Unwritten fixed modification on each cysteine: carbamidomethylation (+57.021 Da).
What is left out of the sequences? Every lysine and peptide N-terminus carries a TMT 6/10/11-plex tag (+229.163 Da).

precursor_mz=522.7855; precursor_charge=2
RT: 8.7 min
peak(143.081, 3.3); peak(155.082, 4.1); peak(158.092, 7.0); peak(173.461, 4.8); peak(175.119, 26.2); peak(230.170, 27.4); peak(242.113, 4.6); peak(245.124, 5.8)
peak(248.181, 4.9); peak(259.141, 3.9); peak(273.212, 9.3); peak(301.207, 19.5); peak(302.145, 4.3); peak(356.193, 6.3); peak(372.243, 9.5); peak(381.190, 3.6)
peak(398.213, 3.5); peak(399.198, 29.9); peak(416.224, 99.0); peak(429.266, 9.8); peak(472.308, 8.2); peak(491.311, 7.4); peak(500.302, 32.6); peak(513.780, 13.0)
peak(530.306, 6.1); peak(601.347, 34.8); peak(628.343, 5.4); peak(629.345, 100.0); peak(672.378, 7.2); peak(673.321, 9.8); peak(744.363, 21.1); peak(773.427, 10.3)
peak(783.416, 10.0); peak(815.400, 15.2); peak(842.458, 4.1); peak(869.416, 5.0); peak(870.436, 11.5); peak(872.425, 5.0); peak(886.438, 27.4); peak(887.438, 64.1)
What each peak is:
175.119  y1+
416.224  y4+
673.321  y7+
744.363  y8+
301.207  b1+
372.243  b2+
429.266  b3+
500.302  b4+
629.345  b5+
783.416  b7+
158.092  y1-NH3+
245.124  y2-NH3+
302.145  y3-NH3+
398.213  y4-H2O+
399.198  y4-NH3+
273.212  a1+
472.308  a4+
601.347  a5+
513.780  p-H2O++
155.082  int PG
242.113  int PGS
230.170  intact tag
Candidate: AAGAEPGSR [0.99]
Mods: only the fixed ones
Backbone bonds with an ion: 7 of 8
Precursor neutral mass: 1043.556 Da
Stretches of unproven order: P6-G7

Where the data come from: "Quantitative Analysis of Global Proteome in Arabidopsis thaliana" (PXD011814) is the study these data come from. In terms of species, the sample is from Arabidopsis thaliana. Sample details: material: seedling. The proteins were cleaved with trypsin. The spectra come from Q Exactive, and fragmentation was by HCD.